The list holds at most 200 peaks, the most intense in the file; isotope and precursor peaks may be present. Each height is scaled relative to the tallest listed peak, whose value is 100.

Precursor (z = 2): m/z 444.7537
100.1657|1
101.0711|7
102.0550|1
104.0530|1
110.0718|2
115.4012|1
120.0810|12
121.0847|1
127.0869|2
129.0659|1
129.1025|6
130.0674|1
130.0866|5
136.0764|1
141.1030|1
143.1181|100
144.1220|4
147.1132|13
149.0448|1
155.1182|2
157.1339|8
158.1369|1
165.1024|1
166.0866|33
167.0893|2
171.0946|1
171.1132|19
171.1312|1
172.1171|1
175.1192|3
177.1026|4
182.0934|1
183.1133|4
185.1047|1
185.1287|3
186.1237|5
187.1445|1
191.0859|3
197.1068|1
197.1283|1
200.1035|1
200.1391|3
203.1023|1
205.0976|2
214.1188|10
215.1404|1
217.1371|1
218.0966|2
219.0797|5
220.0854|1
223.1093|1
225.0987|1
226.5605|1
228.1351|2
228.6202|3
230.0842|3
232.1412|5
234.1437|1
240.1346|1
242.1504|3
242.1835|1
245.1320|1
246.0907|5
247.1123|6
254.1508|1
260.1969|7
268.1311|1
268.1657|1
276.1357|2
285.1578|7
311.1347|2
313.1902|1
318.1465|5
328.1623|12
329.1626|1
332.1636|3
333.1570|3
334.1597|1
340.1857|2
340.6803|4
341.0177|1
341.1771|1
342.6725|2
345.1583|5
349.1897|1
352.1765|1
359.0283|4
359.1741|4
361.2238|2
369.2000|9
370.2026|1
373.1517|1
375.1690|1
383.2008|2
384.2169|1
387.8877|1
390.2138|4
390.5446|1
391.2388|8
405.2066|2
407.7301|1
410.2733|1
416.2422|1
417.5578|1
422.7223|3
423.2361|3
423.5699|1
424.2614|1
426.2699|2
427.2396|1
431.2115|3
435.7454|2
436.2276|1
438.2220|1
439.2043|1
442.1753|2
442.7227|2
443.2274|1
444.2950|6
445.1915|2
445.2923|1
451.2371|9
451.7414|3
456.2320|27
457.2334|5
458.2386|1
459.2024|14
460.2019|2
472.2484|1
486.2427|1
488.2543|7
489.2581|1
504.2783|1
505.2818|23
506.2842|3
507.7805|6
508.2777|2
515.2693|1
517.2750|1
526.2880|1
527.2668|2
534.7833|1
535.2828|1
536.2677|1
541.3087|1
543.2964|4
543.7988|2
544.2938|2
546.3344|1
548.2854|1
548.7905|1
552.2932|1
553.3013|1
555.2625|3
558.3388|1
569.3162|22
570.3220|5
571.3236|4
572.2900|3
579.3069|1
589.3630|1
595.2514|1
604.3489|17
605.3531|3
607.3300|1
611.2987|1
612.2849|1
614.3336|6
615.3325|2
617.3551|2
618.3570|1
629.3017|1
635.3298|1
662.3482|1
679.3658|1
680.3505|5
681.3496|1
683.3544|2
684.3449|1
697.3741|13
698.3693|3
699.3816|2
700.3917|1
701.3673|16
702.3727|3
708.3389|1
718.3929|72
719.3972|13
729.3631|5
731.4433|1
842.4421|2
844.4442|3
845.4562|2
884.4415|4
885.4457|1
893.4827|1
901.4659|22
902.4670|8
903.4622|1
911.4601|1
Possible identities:
1) GLNVNMIK [almost certain, 99%]
Formula: C38H69N11O11S | Calculated monoisotopic mass: 887.4899 Da | Explained intensity: 48% | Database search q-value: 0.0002 | Protein's organism: Methanococcus maripaludis | Precursor neutral mass: 887.493 Da | Order not shown by the fragments: none
Peak labels: 104.0530 (M immonium), 129.1025 (y1-H2O), 130.0866 (y1-NH3), 143.1181 (a2), 144.1220 (a2 isotope), 147.1132 (y1), 171.1132 (b2), 172.1171 (b2 isotope), 186.1237 (int. NV-CO), 200.1391 (int. LN-CO), 214.1188 (int. NV), 217.1371 (int. MI-CO), 218.0966 (int. NM-CO), 228.1351 (int. LN), 245.1320 (int. MI), 246.0907 (int. NM), 260.1969 (y2), 268.1311 (b3-NH3), 285.1578 (b3), 328.1623 (int. NVN), 329.1626 (int. NVN isotope), 345.1583 (int. VNM), 359.1741 (int. NMI), 391.2388 (y3), 407.7301 (y7-NH3++), 416.2422 (y7++), 435.7454 (precursor-H2O++), 459.2024 (int. NVNM), 460.2019 (int. NVNM isotope), 488.2543 (y4-NH3), 489.2581 (y4-NH3 isotope), 505.2818 (y4), 506.2842 (y4 isotope), 604.3489 (y5), 605.3531 (y5 isotope), 611.2987 (b6-H2O), 612.2849 (b6-NH3), 701.3673 (y6-NH3), 702.3727 (y6-NH3 isotope), 718.3929 (y6), 719.3972 (y6 isotope)
Probably mixed in: VM[Oxidation]ALGFQLSHGR, charge 3, m/z 444.57; its peaks: 175.1192 (y1), 232.1412 (y2), 247.1123 (b2), 318.1465 (b3), 369.2000 (y3), 456.2320 (y4), 569.3162 (y5), 697.3741 (y6), 844.4442 (y7), 901.4659 (y8)

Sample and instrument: Organisms in this study: Nitratidesulfovibrio vulgaris str. Hildenborough and Methanococcus maripaludis S2. Stationary-phase cells pelleted, washed, sonicated in Tris; 100 µg protein reduced, alkylated and trypsin-digested by protein aggregation capture; peptides analysed by EASY nanoLC1000 with Orbitrap Exploris 480 MS/MS, label-free. Experimental condition: treatment: monoculture; material: whole cells; medium: CCMA medium, anaerobic, 37 °C; time: stationary phase. The protease used was trypsin. Tandem mass spectra were obtained on Orbitrap Exploris 480 by means of HCD fragmentation.